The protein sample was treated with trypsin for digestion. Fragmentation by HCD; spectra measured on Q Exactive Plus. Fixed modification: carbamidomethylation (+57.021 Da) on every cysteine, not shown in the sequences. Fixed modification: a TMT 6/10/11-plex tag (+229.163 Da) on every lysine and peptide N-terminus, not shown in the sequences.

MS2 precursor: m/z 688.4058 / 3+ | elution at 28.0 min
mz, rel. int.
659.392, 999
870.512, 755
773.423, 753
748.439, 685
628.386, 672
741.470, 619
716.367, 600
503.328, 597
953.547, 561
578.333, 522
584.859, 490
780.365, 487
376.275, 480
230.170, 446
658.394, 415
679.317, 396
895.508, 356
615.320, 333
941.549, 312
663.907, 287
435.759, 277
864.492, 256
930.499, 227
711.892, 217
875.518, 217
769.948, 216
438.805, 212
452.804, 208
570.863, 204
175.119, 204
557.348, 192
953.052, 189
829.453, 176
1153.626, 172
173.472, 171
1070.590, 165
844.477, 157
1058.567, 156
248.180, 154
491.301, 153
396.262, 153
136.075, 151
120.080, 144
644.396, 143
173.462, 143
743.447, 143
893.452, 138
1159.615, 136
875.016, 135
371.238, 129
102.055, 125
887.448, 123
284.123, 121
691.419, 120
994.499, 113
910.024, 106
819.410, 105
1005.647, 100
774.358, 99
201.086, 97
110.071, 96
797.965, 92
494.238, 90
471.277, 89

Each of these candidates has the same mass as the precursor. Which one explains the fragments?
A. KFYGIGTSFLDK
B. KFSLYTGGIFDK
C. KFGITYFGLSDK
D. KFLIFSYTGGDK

Option C, KFGITYFGLSDK. The b and y ion matches total 3 for A, 4 for B, 16 for C and 3 for D.

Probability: 0.99
Peak assignments:
120.080	F immonium
136.075	Y immonium
230.170	tag ion
376.275	y1
396.262	b3²⁺
452.804	b4²⁺
491.301	y2
503.328	b5²⁺
578.333	y3
584.859	b6²⁺
658.394	b7²⁺
691.419	y4
743.447	b9²⁺
748.439	y5
844.477	b11²⁺
895.508	y6
1005.647	b5
1058.567	y7
1159.615	y8